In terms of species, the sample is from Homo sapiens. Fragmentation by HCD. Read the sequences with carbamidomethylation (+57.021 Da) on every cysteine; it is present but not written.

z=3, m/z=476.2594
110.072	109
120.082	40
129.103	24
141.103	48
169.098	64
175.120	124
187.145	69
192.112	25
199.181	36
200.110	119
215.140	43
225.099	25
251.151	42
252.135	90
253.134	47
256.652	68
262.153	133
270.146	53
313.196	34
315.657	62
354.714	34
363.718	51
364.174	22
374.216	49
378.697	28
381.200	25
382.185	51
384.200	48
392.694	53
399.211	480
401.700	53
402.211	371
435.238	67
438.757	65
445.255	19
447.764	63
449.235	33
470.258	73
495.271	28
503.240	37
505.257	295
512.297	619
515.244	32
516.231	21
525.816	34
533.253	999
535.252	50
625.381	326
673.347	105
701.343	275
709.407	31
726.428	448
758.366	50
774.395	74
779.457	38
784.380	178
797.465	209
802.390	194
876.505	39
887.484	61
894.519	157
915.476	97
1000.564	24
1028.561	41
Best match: RASSMPATLLHSR
Estimated probability: 99%
Modifications: none
Elemental formula: C59H103N21O18S
Stretches of unproven order: R1-S4
Assigned peaks:
y1+ +R	175.120
y2+ +S	262.153
y3+ +H	399.211
y3++	200.110
y4+ +L	512.297
y4++	256.652
y5+ +L	625.381
y5++	313.196
y6+ +T	726.428
y6++	363.718
y7+ +A	797.465
y8+ +P	894.519
y8++	447.764
b4+	402.211
b5+ +M	533.253
b6++ +P	315.657
b7+ +A	701.343
b8+ +T	802.390
b8++	401.700
b9+ +L	915.476
b10+ +L	1028.561
y3-H2O+	381.200
y3-NH3+	382.185
y4-NH3+	495.271
y6-NH3+	709.407
y6-H2O++	354.714
y7-H2O+	779.457
y8-H2O+	876.505
y8-H2O++	438.757
b4-H2O+	384.200
b5-H2O+	515.244
b5-NH3+	516.231
b8-H2O+	784.380
b8-H2O++	392.694
b9-H2O++	449.235
a4+	374.216
a5+	505.257
a7+	673.347
a8+	774.395
a9+	887.484
a10+	1000.564
p-H2O+++	470.258
internal PA-CO	141.103
internal PA	169.098
internal TL-CO	187.145
internal TL	215.140
internal HS	225.099
internal LH	251.151
internal PAT-H2O	252.135
internal PAT	270.146
immonium H	110.072